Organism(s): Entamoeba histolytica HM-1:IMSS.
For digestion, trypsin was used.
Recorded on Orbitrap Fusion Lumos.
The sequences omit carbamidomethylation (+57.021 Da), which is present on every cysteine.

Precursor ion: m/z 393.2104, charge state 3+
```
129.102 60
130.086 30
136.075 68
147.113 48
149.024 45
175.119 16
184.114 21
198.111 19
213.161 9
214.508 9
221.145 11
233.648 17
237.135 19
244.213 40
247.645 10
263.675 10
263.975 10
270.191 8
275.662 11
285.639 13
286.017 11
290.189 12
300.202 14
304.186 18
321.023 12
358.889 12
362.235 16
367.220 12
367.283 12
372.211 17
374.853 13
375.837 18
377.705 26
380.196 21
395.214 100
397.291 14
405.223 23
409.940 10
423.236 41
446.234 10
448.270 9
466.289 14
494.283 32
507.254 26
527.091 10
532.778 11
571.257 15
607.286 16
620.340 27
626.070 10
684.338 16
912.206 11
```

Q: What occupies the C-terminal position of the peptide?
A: K (lysine).

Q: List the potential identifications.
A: RTHVIM[+15.9949]NYK (confidence 0.99)

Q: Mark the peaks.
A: 129.102: y1-H2O, 130.086: y1-NH3, 136.075: imm. Y, 147.113: y1, 198.111: b3(2+), 247.645: b4(2+), 304.186: b5(2+), 367.220: a3, 377.705: b6(2+), 395.214: b3, 466.289: a4, 494.283: b4, 507.254: b8-H2O(2+), 571.257: y4, 620.340: y5-CH4SO, 684.338: y5